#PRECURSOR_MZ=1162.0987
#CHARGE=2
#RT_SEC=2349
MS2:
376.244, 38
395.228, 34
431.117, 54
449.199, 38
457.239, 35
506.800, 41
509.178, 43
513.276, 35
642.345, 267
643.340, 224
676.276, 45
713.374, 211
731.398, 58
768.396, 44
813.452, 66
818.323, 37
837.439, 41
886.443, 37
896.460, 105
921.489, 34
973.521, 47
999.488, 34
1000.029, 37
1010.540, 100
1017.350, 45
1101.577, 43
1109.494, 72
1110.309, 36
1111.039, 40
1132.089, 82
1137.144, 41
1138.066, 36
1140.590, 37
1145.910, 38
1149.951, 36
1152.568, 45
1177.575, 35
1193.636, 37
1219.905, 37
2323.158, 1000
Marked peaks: 642.345: y_5+, 713.374: y_6+, 896.460: b_7+
Putative peptide: YSQYLQLLASDTQVAPC[+57.0215]LPR (prob. 60%) or none of these (prob. 40%)
Precursor neutral mass: 2322.183 Da

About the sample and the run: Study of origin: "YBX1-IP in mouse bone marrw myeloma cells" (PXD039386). This sample is of Mus musculus origin. Experimental condition: material: bone marrow myeloma cells; treatment: immunoprecipitation with anti-YBX1 antibody; extract: YBX1 immunoprecipitate, in-gel trypsin digest. The sample was digested using trypsin. Fragment spectra were generated by CID and measured on Q Exactive HF.